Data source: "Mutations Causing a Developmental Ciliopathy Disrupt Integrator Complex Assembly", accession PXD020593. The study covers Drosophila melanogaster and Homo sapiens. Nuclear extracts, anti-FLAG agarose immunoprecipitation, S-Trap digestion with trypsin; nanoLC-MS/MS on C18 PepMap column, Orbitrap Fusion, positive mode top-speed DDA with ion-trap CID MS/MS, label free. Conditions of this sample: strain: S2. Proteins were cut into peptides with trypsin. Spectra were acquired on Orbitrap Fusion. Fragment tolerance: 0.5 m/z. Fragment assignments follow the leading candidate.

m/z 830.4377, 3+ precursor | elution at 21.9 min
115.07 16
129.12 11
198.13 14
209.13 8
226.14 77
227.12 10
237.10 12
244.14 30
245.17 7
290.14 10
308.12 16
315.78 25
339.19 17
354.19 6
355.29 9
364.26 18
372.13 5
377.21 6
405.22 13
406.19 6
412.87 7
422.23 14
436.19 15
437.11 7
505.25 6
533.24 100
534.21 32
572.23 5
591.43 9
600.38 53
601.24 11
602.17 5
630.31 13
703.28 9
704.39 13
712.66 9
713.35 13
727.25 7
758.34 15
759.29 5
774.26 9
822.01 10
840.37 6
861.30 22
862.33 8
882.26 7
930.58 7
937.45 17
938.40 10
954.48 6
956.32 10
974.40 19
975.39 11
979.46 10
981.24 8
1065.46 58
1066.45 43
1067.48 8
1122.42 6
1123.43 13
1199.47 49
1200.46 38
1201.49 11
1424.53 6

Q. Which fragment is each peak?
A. 244.14 y2; 372.13 y3; 572.23 y5; 703.28 y6; 774.26 y7; 861.30 y8; 974.40 y9; 1199.47 y11; 600.38 y11^2; 1424.53 y13; 713.35 y13^2; 930.58 y17^2; 979.46 y18^2; 237.10 b2; 308.12 b3; 405.22 b4; 533.24 b5; 630.31 b6; 315.78 b6^2; 727.25 b7; 364.26 b7^2; 412.87 b8^2; 937.45 b9; 1065.46 b10; 758.34 b14^2; 1123.43 b21^2; 129.12 y1-H2O; 226.14 y2-H2O; 354.19 y3-H2O; 956.32 y9-H2O; 591.43 y11-H2O^2; 290.14 b3-H2O; 209.13 a2; 377.21 a4; 505.25 a5; 534.21 b5 M+1; 862.33 y8 M+1; 938.40 b9 M+1; 975.39 y9 M+1; 1066.45 b10 M+1; 1200.46 y11 M+1

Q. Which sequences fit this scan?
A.
- HVAPQPPPLQPQPQLSAMAEQPK (0.99)

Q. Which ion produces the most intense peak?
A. What appears at m/z 533.24 is b5, namely the first 5 residues (HVAPQ), charge 1+.